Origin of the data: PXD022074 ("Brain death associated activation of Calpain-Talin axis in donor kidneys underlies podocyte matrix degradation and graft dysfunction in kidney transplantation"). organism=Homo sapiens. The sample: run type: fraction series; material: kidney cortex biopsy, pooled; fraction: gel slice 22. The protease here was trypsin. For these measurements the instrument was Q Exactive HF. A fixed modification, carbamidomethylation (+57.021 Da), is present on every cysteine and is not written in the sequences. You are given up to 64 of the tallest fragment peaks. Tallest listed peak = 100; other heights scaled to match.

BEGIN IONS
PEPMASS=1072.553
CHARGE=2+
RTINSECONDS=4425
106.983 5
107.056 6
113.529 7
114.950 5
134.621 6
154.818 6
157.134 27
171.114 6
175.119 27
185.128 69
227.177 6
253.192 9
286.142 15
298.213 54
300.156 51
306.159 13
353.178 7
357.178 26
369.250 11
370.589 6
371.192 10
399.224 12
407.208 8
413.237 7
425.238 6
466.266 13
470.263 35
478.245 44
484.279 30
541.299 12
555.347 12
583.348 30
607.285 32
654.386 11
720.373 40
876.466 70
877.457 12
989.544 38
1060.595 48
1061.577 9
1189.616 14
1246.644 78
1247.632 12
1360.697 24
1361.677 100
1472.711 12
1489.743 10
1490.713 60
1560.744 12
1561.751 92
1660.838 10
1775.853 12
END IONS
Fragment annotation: {"a2": 157.134, "int(VA)": 171.114, "y1": 175.119, "b2": 185.128, "int(LL)": 227.177, "int(ADV)": 286.142, "b3": 298.213, "int(LAD)": 300.156, "y2": 306.159, "int(ADVA)": 357.178, "b4": 369.250, "int(GEAL)": 371.192, "int(LADV)": 399.224, "y3": 407.208, "int(LLAD)": 413.237, "b5-H2O": 466.266, "y4": 478.245, "b5": 484.279, "b6": 583.348, "y5": 607.285, "b7": 654.386, "y6": 720.373, "y8": 876.466, "y9": 989.544, "y10": 1060.595, "y11": 1189.616, "y12": 1246.644, "y13": 1361.677, "y14-H2O": 1472.711, "y14": 1490.713, "y15": 1561.751, "y16": 1660.838, "y17": 1775.853}
Rank 1: ALLADVAEN(+0.98)GEALGVLEATMR (high, 95%)
Modifications: deamidation on N9
Protein match: Protein amnionless (AMN, Q9BXJ7)
Taxon: Homo sapiens
Stretches of unproven order: A1-L2, G14-V15